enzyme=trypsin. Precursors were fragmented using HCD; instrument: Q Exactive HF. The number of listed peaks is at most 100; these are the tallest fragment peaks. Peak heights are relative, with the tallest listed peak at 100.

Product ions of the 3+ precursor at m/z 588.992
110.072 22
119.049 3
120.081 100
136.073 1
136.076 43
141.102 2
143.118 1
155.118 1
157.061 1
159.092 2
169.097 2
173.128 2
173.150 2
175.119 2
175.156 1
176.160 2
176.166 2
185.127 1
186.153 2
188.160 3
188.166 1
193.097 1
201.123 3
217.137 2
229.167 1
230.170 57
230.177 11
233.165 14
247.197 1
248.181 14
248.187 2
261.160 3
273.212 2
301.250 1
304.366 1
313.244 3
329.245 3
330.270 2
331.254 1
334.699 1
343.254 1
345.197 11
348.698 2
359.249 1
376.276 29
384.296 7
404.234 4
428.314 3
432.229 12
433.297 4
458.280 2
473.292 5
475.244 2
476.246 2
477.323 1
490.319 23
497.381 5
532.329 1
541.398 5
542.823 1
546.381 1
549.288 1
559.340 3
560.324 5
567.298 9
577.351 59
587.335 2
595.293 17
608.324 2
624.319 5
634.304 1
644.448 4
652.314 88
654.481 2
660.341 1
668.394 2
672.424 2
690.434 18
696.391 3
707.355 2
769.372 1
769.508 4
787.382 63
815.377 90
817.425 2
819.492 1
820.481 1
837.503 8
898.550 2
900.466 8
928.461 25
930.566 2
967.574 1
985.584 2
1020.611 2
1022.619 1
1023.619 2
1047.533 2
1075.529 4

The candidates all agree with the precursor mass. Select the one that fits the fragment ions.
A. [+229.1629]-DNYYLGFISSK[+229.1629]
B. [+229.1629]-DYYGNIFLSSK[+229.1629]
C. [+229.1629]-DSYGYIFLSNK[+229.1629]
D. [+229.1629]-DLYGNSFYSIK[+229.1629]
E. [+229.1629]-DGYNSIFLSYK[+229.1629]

C. For the b and y ions, the match counts are 2 for A, 2 for B, 12 for C, 3 for D and 2 for E.

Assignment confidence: high, 99%
Identified fragments:
ion	m/z
imm(F)	120.081
imm(Y)	136.076
LS-CO internal	173.128
LS internal	201.123
cleaved tag	230.170
IF-CO internal	233.165
IF internal	261.160
b1	345.197
y1-NH3	359.249
y1	376.276
a2	404.234
b2	432.229
y2-NH3	473.292
y2	490.319
y3-H2O	559.340
y3-NH3	560.324
a3	567.298
y3	577.351
b3	595.293
a4	624.319
b4-H2O	634.304
b4	652.314
y4-H2O	672.424
y4	690.434
a5	787.382
b5	815.377
y5-H2O	819.492
y5-NH3	820.481
y5	837.503
a6	900.466
b6	928.461
a7	1047.533
b7	1075.529